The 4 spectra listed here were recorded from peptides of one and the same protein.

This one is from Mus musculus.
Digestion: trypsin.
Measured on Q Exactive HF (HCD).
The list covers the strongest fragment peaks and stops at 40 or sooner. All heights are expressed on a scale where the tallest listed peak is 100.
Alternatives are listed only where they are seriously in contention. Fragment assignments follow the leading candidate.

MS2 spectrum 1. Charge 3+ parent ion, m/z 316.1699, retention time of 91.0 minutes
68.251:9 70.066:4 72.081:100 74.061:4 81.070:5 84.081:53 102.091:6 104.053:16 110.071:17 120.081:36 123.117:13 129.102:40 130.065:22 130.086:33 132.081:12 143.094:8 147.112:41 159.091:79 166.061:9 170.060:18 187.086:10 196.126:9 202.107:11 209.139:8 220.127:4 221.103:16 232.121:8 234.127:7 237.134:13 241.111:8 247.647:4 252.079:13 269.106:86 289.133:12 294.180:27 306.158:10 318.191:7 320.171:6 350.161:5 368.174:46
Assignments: y1 +K (147.11) | y1^2+ (74.06) | y2 +F (294.18) | b2 +MH (269.11) | b3 +V (368.17) | b4^2+ +V (234.13) | y1-H2O (129.10) | y1-NH3 (130.09) | y3-NH3^2+ (232.12) | b3-H2O (350.16) | a2 (241.11) | int HV-CO (209.14) | int HV (237.13) | imm. V (72.08) | imm. K-NH3 (84.08) | imm. M (104.05) | imm. H (110.07) | imm. F (120.08) | imm. W (159.09)
Proposed sequence: MHVVWFK, near certain, 98%

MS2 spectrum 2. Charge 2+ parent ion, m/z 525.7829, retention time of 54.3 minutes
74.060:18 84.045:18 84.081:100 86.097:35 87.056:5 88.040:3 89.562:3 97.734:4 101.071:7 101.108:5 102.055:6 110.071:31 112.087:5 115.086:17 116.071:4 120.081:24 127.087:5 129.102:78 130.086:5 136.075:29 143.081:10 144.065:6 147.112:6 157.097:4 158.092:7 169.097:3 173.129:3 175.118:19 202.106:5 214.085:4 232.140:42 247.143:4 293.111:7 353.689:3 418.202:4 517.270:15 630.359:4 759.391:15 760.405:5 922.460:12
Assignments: y1 +R (175.12) | y2 +G (232.14) | y4 +AD (418.20) | y5 +V (517.27) | y6 +I (630.36) | y7 +E (759.39) | y8 +Y (922.46) | y1-NH3 (158.09) | a1 (101.11) | imm. E-H2O (84.05) | imm. K-NH3 (84.08) | imm. L/I (86.10) | imm. D (88.04) | imm. E (102.06) | imm. R-NH3 (112.09) | imm. Y (136.08)
Proposed sequence: KYEIVADGR, near certain, 99%

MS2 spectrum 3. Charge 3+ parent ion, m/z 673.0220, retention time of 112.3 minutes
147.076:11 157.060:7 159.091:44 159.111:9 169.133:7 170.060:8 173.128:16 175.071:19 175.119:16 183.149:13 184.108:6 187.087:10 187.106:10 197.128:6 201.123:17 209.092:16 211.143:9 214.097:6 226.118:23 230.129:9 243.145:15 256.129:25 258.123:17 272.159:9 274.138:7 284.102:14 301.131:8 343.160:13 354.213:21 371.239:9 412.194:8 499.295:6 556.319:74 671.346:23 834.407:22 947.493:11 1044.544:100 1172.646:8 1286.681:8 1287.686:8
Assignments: y1 +R (175.12) | y3 +PV (371.24) | y5 +GA (499.30) | y6 +G (556.32) | y7 +D (671.35) | y8 +Y (834.41) | y9 +I (947.49) | y10 +P (1044.54) | y11 +K (1172.65) | y12 +N (1286.68) | b2 +SS (175.07) | b3 +V (274.14) | y3-NH3 (354.21) | b2-H2O (157.06) | b3-H2O (256.13) | b4-H2O (343.16) | a2 (147.08) | int SV-CO (159.11) | int PV-CO (169.13) | int SL-CO (173.13) | int PI-CO (183.15) | int SV (187.11) | int PV (197.13) | int SL (201.12) | int PI (211.14) | int GAP (226.12) | int AW-CO (230.13) | int NK (243.15) | int AW (258.12) | int SLA (272.16) | imm. W (159.09) | y12 M+1 (1287.69)
Proposed sequence: SSVSLAWNKPIYDGGAPVR, near certain, 99%

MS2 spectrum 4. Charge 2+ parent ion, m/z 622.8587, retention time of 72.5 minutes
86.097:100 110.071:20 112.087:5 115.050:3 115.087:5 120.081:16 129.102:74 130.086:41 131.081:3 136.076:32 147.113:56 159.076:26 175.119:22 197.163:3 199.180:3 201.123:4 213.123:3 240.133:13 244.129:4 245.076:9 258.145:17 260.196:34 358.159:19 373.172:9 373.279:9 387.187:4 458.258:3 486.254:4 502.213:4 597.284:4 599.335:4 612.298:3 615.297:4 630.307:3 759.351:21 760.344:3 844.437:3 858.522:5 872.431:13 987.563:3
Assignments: y1 +K (147.11) | y2 +L (260.20) | y3 +I (373.28) | y7 (858.52) | y8 +E (987.56) | b2 +TG (159.08) | b3 +V (258.15) | b4 +E (387.19) | b6 +KD (630.31) | b7 +E (759.35) | b8 +I (872.43) | y1-H2O (129.10) | y1-NH3 (130.09) | b3-H2O (240.13) | b6-H2O (612.30) | a2 (131.08) | a8 (844.44) | int KD (244.13) | int DE (245.08) | int DEI (358.16) | int EKD (373.17) | int KDEI (486.25) | int EKDE (502.21) | imm. L/I (86.10)
Proposed sequence: TGVEKDEIILK, near certain, 99%

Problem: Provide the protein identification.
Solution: Titin (Ttn, A2ASS6).